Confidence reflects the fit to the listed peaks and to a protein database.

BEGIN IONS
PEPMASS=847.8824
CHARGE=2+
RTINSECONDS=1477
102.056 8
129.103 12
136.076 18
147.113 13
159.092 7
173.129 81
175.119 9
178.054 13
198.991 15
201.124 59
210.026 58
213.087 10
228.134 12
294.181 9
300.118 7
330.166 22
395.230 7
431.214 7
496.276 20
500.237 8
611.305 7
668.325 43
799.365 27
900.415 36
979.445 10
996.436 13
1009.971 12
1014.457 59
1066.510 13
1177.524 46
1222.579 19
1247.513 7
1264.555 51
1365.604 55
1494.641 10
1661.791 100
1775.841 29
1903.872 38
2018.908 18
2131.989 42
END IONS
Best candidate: SLETSYNTMGDTTFK (confidence 0.99)
Elemental formula: C72H111N17O28S | Calculated monoisotopic mass: 1693.7505 Da | Error: -0.2 ppm | Share of listed intensity explained: 58% | Bonds covered: 13 of 14 | Protein match: F-actin-capping protein subunit alpha (ACA1_265330, L8H1E5) | Position in protein: 227-241 | Protein's organism: Acanthamoeba castellanii
Identified fragments: 147.113 -> y1+; 294.181 -> y2+; 395.230 -> y3+; 496.276 -> y4+; 611.305 -> y5+; 668.325 -> y6+; 799.365 -> y7+; 900.415 -> y8+; 1014.457 -> y9+; 1177.524 -> y10+; 1264.555 -> y11+; 1365.604 -> y12+; 1494.641 -> y13+; 201.124 -> b2+; 330.166 -> b3+; 431.214 -> b4+; 129.103 -> y1-H2O+; 500.237 -> b5-H2O+; 173.129 -> a2+; 102.056 -> Imm-E; 136.076 -> Imm-Y

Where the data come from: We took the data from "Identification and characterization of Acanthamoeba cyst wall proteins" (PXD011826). Derived from Acanthamoeba castellanii str. Neff. Sample conditions: strain: Neff; material: purified mature cyst walls. Protease used: trypsin.